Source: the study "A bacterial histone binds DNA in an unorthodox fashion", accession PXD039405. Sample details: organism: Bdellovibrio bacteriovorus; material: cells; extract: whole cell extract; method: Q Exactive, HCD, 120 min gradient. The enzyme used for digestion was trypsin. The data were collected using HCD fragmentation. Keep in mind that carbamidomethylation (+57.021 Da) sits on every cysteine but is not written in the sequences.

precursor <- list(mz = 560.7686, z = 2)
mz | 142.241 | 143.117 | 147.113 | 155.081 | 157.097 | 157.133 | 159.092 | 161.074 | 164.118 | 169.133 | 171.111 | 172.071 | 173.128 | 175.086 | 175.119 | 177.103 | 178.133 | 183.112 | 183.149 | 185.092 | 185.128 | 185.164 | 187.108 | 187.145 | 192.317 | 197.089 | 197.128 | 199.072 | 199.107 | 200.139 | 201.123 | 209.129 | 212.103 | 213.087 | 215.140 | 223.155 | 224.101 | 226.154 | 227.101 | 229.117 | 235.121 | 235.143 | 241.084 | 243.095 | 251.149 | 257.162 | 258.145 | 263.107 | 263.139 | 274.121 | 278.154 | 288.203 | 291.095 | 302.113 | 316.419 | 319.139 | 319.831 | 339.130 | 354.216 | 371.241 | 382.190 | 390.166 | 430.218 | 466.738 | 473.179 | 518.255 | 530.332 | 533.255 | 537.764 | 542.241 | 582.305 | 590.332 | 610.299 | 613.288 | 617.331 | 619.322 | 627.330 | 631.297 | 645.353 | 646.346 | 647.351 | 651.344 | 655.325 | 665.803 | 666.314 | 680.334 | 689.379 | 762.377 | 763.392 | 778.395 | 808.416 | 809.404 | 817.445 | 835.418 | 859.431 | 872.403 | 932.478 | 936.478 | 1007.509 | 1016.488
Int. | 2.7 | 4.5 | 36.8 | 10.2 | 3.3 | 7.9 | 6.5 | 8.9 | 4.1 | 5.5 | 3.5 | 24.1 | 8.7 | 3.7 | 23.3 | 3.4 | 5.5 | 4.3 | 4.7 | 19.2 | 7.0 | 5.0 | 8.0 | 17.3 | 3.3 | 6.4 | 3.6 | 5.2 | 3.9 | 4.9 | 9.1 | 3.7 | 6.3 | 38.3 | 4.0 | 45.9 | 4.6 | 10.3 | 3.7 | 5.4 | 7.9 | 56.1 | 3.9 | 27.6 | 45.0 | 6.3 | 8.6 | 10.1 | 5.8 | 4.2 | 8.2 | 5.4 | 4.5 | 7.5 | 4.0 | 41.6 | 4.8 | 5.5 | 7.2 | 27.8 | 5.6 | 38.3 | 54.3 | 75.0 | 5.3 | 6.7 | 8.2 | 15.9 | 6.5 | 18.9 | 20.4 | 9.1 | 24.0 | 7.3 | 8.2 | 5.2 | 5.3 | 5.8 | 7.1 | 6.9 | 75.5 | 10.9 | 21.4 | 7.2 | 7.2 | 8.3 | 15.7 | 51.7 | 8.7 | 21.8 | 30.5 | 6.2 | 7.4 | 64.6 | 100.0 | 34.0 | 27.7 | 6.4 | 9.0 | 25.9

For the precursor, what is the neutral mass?
(m/z − 1.00728) × 2 = 1119.523 Da.

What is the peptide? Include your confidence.
GMPGGMAQLMK, high, 95%

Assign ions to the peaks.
{"y1": 147.113, "a2": 161.074, "y2": 278.154, "y9^2": 466.738, "y5": 590.332, "y7": 778.395, "y8": 835.418, "y9": 932.478}

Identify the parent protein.
Nucleoid-associated protein B9G79_01025 (B9G79_01025, A0A1Z3N446, Bdellovibrio bacteriovorus), residues 3 to 13; it is shared, with other genes numbering 1.

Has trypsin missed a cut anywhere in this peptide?
There are none.

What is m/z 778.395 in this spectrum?
At m/z 778.395: y7, corresponding to the last 7 residues (GMAQLMK), charge 1+.